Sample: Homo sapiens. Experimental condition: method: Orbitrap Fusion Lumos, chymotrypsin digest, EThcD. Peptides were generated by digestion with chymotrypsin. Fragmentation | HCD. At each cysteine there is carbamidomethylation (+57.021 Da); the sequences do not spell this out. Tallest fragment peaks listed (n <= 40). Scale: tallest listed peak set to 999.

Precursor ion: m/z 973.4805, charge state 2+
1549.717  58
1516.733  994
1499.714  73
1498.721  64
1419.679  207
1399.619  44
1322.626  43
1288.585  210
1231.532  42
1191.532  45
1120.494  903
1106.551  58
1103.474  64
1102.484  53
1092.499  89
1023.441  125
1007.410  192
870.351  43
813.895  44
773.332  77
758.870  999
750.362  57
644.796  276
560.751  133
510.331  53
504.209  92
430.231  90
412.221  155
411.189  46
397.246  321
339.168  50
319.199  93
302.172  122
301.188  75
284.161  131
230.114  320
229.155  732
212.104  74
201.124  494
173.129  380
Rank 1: TVTQPPTDTDENHLPAPL
How sure: very high, 99%
Molecular formula: C84H132N22O31
Calculated mass: 1944.9429 Da
Mass error: +1.8 ppm
Matched intensity: 68%
Organism: Homo sapiens
Observed mass: 1944.946 Da
Marked peaks:
1549.717  58 "b_14"
1516.733  994 "y_14"
1499.714  73 "y_14-NH3"
1498.721  64 "y_14-H2O"
1419.679  207 "y_13"
1399.619  44 "n/a"
1322.626  43 "y_12"
1288.585  210 "n/a"
1231.532  42 "n/a"
1191.532  45 "n/a"
1120.494  903 "n/a"
1106.551  58 "y_10"
1103.474  64 "n/a"
1102.484  53 "n/a"
1092.499  89 "n/a"
1023.441  125 "n/a"
1007.410  192 "n/a"
870.351  43 "n/a"
813.895  44 "y_15-H2O(2+)"
773.332  77 "n/a"
758.870  999 "y_14(2+)"
750.362  57 "y_14-NH3(2+)"
644.796  276 "n/a"
560.751  133 "n/a"
510.331  53 "y_5"
504.209  92 "n/a"
430.231  90 "b_4"
412.221  155 "b_4-H2O"
411.189  46 "internal-PPTD"
397.246  321 "y_4"
339.168  50 "n/a"
319.199  93 "n/a"
302.172  122 "b_3"
301.188  75 "n/a"
284.161  131 "b_3-H2O"
230.114  320 "internal-TQ"
229.155  732 "y_2"
212.104  74 "internal-TQ-H2O"
201.124  494 "b_2"
173.129  380 "a_2"